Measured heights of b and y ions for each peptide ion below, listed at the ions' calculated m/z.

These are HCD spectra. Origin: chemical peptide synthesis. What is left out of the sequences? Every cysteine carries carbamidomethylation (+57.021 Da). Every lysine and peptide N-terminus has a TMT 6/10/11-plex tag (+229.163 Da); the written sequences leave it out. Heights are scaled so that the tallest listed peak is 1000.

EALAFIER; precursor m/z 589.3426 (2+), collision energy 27
175.119 = 1000 y1
304.162 = 180 y2
359.213 = 300 b1
430.250 = 120 b2
543.334 = 140 b3
614.371 = 370 b4
748.435 = 90 y6
761.440 = 780 b5
819.472 = 280 y7
874.524 = 560 b6
1003.566 = 550 b7

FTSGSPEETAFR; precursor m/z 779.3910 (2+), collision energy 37
175.119 = 630 y1
322.187 = 100 y2
377.239 = 490 b1
393.224 = 110 y3
478.286 = 240 b2
494.272 = 490 y4
565.318 = 180 b3
622.340 = 300 b4
623.315 = 380 y5
709.372 = 1000 b5
752.357 = 40 y6
849.410 = 340 y7
935.467 = 440 b7
993.464 = 220 y9
1064.510 = 320 b8
1080.496 = 370 y10
1165.557 = 140 b9
1181.543 = 580 y11
1236.595 = 120 b10
1383.663 = 220 b11

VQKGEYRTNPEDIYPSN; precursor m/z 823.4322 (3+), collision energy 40
133.061 = 161 y1
220.093 = 448 y2
317.146 = 575 y3
329.239 = 161 b1
407.781 = 23 b3 2+
436.292 = 11 b4 2+
457.297 = 69 b2
480.209 = 46 y4
500.813 = 92 b5 2+
582.345 = 34 b6 2+
660.395 = 46 b7 2+
710.919 = 23 b8 2+
767.941 = 92 b9 2+
814.555 = 23 b3
816.467 = 11 b10 2+
880.988 = 80 b11 2+
938.502 = 1000 b12 2+
995.044 = 46 b13 2+
1000.619 = 46 b5

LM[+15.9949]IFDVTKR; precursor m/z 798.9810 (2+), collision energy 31
175.119 = 340 y1
343.254 = 460 b1
366.750 = 70 y4 2+
424.264 = 20 y5 2+
490.290 = 150 b2
532.377 = 50 y2
554.340 = 30 y7 2+
603.374 = 110 b3
627.858 = 50 y8 2+
633.424 = 80 y3
711.925 = 90 b8 2+
732.493 = 1000 y4
750.442 = 70 b4
847.520 = 140 y5
865.469 = 540 b5
964.538 = 30 b6
994.588 = 250 y6
1065.585 = 30 b7
1107.672 = 170 y7
1254.708 = 190 y8
1422.843 = 110 b8

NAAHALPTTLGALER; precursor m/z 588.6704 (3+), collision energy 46
175.119 = 150 y1
304.162 = 20 y2
312.177 = 360 b4 2+
344.213 = 90 b1
347.695 = 60 b5 2+
415.250 = 330 b2
417.246 = 10 y3
486.287 = 1000 b3
488.283 = 30 y4
545.304 = 80 y5
623.346 = 140 b4
658.388 = 40 y6
694.383 = 50 b5
759.436 = 60 y7
860.484 = 60 y8
957.536 = 110 y9

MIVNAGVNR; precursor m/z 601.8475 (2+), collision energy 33
175.119 = 920 y1
289.162 = 90 y2
361.211 = 1000 b1
388.230 = 40 y3
445.252 = 110 y4
474.295 = 580 b2
516.289 = 130 y5
573.363 = 370 b3
630.332 = 230 y6
687.406 = 360 b4
729.400 = 350 y7
758.443 = 180 b5
815.465 = 440 b6
842.484 = 380 y8
914.533 = 160 b7
1028.576 = 150 b8

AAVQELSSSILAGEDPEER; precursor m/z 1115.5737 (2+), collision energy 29
175.119 = 100 y1
301.207 = 60 b1
304.162 = 90 y2
372.244 = 120 b2
471.313 = 140 b3
530.257 = 1000 y4
599.371 = 110 b4
645.284 = 40 y5
728.414 = 150 b5
831.348 = 60 y7
841.498 = 110 b6
902.385 = 50 y8
928.530 = 90 b7
1102.594 = 70 b9
1128.553 = 20 y10
1215.678 = 60 b10
1302.617 = 40 y12
1328.762 = 120 b11
1389.649 = 110 y13
1399.799 = 100 b12
1502.733 = 60 y14
1585.864 = 30 b14
1631.776 = 50 y15
1700.890 = 310 b15
1759.834 = 60 y16
1858.903 = 20 y17
1929.940 = 30 y18

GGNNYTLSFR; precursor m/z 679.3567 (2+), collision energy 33
175.119 = 1000 y1
287.192 = 160 b1
322.187 = 120 y2
344.213 = 120 b2
409.219 = 110 y3
458.256 = 140 b3
522.303 = 110 y4
572.299 = 480 b4
623.351 = 90 y5
735.362 = 370 b5
786.414 = 100 y6
836.410 = 550 b6
900.457 = 80 y7
949.494 = 320 b7
1036.526 = 280 b8
1071.522 = 80 y9
1183.594 = 140 b9

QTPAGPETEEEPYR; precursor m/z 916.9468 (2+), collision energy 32
175.119 = 200 y1
358.229 = 920 b1
435.235 = 570 y3
459.276 = 1000 b2
556.329 = 10 b3
564.278 = 290 y4
627.366 = 200 b4
684.388 = 180 b5
687.812 = 50 y12 2+
693.320 = 170 y5
738.336 = 60 y13 2+
822.363 = 40 y6
910.483 = 110 b7
923.411 = 130 y7
1011.531 = 30 b8
1140.573 = 80 b9
1149.506 = 90 y9
1206.527 = 120 y10
1269.616 = 110 b10
1277.564 = 60 y11
1374.617 = 560 y12
1398.659 = 170 b11
1475.665 = 170 y13
1658.775 = 30 b13

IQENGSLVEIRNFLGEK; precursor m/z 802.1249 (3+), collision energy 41
253.163 = 140 y2 2+
343.254 = 1000 b1
376.276 = 910 y1
471.313 = 610 b2
505.318 = 160 y2
546.822 = 70 y7 2+
562.340 = 930 y3
600.355 = 320 b3
603.364 = 680 y8 2+
675.424 = 410 y4
714.398 = 190 b4
717.419 = 60 y10 2+
734.920 = 70 b11 2+
771.420 = 210 b5
773.961 = 40 y11 2+
791.941 = 20 b12 2+
817.477 = 30 y12 2+
822.492 = 190 y5
845.988 = 90 y13 2+
858.452 = 500 b6
903.010 = 110 y14 2+
922.017 = 30 b14 2+
936.535 = 240 y6
967.531 = 80 y15 2+
971.536 = 440 b7
1015.049 = 80 b16 2+
1031.560 = 210 y16 2+
1070.604 = 190 b8
1199.647 = 210 b9
1205.720 = 30 y8
1312.731 = 30 b10
1334.763 = 30 y9

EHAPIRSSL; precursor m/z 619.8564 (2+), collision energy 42
110.071 = 130 immonium H
132.102 = 40 y1
219.134 = 70 y2
332.684 = 250 b4 2+
359.213 = 630 b1
389.226 = 90 b5 2+
462.267 = 110 y4
467.277 = 190 b6 2+
496.272 = 670 b2
510.793 = 60 b7 2+
554.309 = 100 b8 2+
567.309 = 1000 b3
575.351 = 30 y5
664.362 = 60 b4
672.404 = 420 y6
743.441 = 310 y7
777.446 = 110 b5
880.500 = 520 y8

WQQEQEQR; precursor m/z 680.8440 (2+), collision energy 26
175.119 = 360 y1
303.178 = 970 y2
416.250 = 330 b1
544.308 = 210 b2
560.279 = 270 y4
801.409 = 460 b4
817.380 = 150 y6
929.468 = 250 b5
945.438 = 310 y7
1058.510 = 1000 b6
1186.569 = 280 b7